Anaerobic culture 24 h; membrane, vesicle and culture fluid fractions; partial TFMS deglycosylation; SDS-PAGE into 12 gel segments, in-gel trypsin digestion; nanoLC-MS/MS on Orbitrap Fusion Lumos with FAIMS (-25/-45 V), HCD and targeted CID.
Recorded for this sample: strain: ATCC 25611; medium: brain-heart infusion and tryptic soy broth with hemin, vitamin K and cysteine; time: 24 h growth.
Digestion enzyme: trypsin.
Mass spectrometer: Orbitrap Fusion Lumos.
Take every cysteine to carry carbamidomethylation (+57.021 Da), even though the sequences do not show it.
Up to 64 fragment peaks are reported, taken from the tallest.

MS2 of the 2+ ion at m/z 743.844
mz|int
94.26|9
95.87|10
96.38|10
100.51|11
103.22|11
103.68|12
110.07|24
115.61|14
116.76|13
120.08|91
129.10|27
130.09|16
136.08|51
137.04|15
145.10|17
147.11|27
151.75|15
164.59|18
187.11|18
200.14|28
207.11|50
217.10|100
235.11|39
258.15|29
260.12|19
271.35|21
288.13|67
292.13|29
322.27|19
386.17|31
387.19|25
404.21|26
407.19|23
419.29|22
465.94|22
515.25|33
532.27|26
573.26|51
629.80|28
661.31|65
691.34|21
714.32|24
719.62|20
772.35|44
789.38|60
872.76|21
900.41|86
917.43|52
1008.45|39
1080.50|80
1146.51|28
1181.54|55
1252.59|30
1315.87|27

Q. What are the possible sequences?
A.
1. FSATYQQEQQEK	99%

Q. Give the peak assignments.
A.
immonium F	120.08
y1-H2O+	129.10
y1-NH3+	130.09
immonium Y	136.08
y1+	147.11
a2+	207.11
b2-H2O+	217.10
b2+	235.11
y2-H2O+	258.15
SAT internal	260.12
b3-H2O+	288.13
YQ internal	292.13
QQE internal	386.17
y3-NH3+	387.19
y3+	404.21
b4+	407.19
y4-NH3+	515.25
y4+	532.27
y5+	661.31
y6-NH3+	772.35
y6+	789.38
y7-NH3+	900.41
y7+	917.43
y8+	1080.50
y9+	1181.54
y10+	1252.59